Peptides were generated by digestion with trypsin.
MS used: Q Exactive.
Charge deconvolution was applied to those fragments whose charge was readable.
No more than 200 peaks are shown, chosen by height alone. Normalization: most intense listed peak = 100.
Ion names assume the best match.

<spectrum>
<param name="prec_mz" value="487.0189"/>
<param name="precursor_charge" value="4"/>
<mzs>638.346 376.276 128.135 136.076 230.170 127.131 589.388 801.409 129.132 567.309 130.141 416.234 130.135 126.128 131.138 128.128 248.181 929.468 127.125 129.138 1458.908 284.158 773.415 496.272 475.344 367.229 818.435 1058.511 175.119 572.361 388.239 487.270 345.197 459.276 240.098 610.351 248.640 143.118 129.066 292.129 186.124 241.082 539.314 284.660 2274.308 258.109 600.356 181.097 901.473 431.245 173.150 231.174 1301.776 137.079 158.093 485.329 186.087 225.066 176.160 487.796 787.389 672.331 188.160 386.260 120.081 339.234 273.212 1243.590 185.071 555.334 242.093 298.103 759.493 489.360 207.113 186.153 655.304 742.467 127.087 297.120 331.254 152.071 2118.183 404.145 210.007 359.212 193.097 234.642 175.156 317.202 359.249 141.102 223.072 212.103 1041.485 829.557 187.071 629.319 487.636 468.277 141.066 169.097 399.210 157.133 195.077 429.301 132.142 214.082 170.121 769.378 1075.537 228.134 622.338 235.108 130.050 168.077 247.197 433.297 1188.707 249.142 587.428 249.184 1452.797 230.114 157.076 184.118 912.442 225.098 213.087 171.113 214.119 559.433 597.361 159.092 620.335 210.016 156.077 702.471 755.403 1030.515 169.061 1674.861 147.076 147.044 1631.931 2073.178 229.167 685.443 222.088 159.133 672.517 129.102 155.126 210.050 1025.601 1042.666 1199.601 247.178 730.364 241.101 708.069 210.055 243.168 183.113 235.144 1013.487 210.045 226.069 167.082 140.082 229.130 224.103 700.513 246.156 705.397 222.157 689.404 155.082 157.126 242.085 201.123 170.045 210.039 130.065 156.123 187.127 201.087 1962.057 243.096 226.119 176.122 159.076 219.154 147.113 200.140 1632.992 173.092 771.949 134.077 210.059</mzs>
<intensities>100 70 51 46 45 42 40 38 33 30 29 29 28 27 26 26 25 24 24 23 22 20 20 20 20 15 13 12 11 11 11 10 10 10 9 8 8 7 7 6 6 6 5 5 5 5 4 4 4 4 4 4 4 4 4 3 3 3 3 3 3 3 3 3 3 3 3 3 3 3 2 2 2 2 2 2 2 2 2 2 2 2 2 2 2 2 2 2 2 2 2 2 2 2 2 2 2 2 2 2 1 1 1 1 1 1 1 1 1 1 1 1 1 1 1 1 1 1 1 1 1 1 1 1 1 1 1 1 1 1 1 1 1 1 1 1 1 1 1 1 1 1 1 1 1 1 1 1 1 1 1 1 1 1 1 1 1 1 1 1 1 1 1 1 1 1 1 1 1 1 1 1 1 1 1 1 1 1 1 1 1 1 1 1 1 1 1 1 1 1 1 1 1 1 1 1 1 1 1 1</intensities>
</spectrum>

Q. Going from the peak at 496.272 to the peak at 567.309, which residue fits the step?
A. The residue mass of alanine (A) is 71.037, which matches the gap of 71.037.

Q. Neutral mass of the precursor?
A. First m/z − 1.00728, then × 4: 1944.046 Da.

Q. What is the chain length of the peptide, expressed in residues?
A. Residue count: 13.

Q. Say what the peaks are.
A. {"638.346": "b4", "376.276": "y1", "128.135": "reporter ion", "136.076": "imm. Y", "230.170": "cleaved tag", "127.131": "reporter ion", "589.388": "y3", "801.409": "b5", "129.132": "reporter ion", "567.309": "b3", "130.141": "reporter ion", "130.135": "reporter ion", "126.128": "reporter ion", "131.138": "reporter ion", "128.128": "reporter ion", "929.468": "b6", "127.125": "reporter ion", "129.138": "reporter ion", "284.158": "b3(2+)", "773.415": "a5", "496.272": "b2", "475.344": "y2", "367.229": "b1", "1058.511": "b7", "572.361": "y3-NH3", "240.098": "internal QE-H2O", "610.351": "a4", "248.640": "b2(2+)", "143.118": "internal GI-CO", "292.129": "internal YQ", "186.124": "internal NV-CO", "539.314": "a3", "284.660": "b3(2+) M+1", "258.109": "internal QE", "901.473": "a6", "231.174": "cleaved tag M+1", "137.079": "imm. Y M+1", "158.093": "internal QG-CO", "186.087": "internal QG", "339.234": "a1", "1243.590": "b9", "759.493": "y5", "207.113": "internal AY-CO", "742.467": "y5-NH3", "359.249": "y1-NH3", "1041.485": "b7-NH3", "468.277": "a2", "132.142": "reporter ion M+1", "228.134": "internal IN", "235.108": "internal AY", "249.142": "b2(2+) M+1", "230.114": "internal QE-CO", "184.118": "b1(2+)", "912.442": "b6-NH3", "171.113": "internal GI", "214.119": "internal NV", "620.335": "b4-H2O", "702.471": "y4", "1030.515": "a7", "685.443": "y4-NH3", "241.101": "internal QE-H2O M+1", "187.127": "internal NV-CO M+1", "201.087": "internal EA", "200.140": "internal IN-CO", "173.092": "internal EA-CO"}

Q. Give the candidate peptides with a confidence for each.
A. (tmt)-HEAAYQEQGINVK(tmt)
Confidence in the match: confident

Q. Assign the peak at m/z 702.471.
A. The peak at m/z 702.471 is assigned to y4, which represents the last 4 residues (INVK), charge 1+.

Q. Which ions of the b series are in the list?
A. b1, b2, b3, b4, b5, b6, b7 and b9.

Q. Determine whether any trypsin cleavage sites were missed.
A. No site was missed.

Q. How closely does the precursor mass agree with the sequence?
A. The error is -0.3 ppm relative to the theoretical m/z of 487.0190.